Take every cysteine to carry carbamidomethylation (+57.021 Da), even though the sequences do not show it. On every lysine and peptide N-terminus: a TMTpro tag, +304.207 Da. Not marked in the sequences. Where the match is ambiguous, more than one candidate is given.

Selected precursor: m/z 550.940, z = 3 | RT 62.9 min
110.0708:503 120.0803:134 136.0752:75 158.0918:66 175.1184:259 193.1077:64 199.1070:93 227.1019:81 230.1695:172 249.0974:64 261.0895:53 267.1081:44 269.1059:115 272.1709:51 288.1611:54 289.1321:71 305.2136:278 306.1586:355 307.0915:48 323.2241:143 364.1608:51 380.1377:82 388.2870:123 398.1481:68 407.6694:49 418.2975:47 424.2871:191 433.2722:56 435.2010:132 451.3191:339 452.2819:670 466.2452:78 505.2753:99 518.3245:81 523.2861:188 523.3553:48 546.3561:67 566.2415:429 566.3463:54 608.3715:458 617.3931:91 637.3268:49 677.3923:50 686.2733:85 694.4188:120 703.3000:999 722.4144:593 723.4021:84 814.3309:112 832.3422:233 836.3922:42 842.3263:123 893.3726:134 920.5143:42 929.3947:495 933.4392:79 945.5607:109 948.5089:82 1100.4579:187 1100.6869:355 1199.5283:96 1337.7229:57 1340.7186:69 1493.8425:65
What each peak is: 175.1184 y1, 306.1586 y2, 435.2010 y3, 566.2415 y4, 703.3000 y5, 832.3422 y6, 929.3947 y7, 1100.4579 y9, 1199.5283 y10, 452.2819 b1, 608.3715 b3, 722.4144 b4, 948.5089 b6, 158.0918 y1-NH3, 289.1321 y2-NH3, 686.2733 y5-NH3, 814.3309 y6-H2O, 407.6694 y6-H2O++, 424.2871 a1, 523.3553 a2, 694.4188 a4, 920.5143 a6, 199.1070 internal PE-CO, 227.1019 internal PE, 249.0974 internal EH-H2O, 261.0895 internal ME, 267.1081 internal EH, 269.1059 internal HM, 364.1608 internal PEH, 380.1377 internal EHM-H2O, 398.1481 internal EHM, 110.0708 immonium H, 120.0803 immonium F, 305.2136 tag ion
Match: FVGNPEHMEMR
Reliability: almost certain, 99%
Modified residues: only the fixed ones
Matched intensity: 71%
Bond coverage: 10 of 10
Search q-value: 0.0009
Neutral mass: 1649.798 Da
Termini: one end was not made by the enzyme

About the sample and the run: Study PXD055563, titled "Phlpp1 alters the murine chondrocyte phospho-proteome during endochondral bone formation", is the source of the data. Sample: Mus musculus. The sample: material: chondrocytes; extract: total protein (unenriched); fraction: 02. Enzyme: trypsin. Spectrometer: Orbitrap Fusion Lumos.